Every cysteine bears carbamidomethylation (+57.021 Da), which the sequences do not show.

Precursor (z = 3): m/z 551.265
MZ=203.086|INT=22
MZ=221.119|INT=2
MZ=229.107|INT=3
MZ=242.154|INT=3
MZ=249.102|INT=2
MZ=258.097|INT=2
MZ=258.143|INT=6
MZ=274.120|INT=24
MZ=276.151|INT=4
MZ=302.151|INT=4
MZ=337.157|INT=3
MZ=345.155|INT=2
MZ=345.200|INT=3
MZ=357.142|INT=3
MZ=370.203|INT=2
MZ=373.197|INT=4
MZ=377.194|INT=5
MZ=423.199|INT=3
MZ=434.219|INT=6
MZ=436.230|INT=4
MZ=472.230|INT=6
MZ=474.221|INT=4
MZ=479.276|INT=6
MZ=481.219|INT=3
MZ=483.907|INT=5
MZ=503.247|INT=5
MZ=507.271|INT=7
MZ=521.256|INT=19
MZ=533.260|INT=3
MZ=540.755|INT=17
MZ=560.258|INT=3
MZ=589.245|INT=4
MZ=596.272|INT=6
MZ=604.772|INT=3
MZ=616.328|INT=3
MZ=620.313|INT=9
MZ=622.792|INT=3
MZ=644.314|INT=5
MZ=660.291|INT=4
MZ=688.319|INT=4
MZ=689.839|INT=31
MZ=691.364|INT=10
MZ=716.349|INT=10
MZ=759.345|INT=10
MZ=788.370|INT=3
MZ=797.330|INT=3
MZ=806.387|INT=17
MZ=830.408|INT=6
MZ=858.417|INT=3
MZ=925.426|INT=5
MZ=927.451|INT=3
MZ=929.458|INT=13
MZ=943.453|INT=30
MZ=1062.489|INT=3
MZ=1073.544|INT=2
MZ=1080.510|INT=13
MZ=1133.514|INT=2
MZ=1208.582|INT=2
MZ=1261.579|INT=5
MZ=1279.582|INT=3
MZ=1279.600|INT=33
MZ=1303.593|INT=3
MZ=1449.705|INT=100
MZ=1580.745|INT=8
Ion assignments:
- 276.15: y2
- 434.22: y4
- 521.26: y5
- 620.31: y6
- 691.36: y7
- 806.39: y8
- 943.45: y9
- 472.23: y9 2+
- 1080.51: y10
- 540.76: y10 2+
- 1208.58: y11
- 1279.60: y12
- 689.84: y13 2+
- 1449.71: y14
- 483.91: y14 3+
- 1580.75: y15
- 203.09: b2
- 274.12: b3
- 373.20: b4
- 481.22: b9 2+
- 258.14: y2-H2O
- 503.25: y5-H2O
- 302.15: y6-NH3 2+
- 788.37: y8-H2O
- 925.43: y9-H2O
- 1062.49: y10-H2O
- 596.27: y11-NH3 2+
- 1261.58: y12-H2O
- 716.35: y14-H2O 2+
- 423.20: HDAV internal
- 436.23: VAQH internal
- 474.22: AQHH internal
Peptide call: AMAVAQHHDAVSGTEK (prob. 99%)
Mods: none
Elemental formula: C68H110N22O24S
Explained intensity: 77%
Bonds covered: 13 of 15
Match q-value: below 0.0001
Neutral mass: 1650.773 Da
Residues whose order the peaks leave open: G13-T14, E15-K16

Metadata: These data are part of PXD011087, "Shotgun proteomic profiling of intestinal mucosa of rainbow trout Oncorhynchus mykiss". Species of origin: Oncorhynchus mykiss. Sample conditions: material: posterior intestinal mucosa; treatment: Yersinia ruckeri biotype 2 (A7959-11) bath exposure; time: 3 days post exposure; extract: FASP tryptic digest. The proteins had been digested by trypsin. Which instrument? TripleTOF 5600.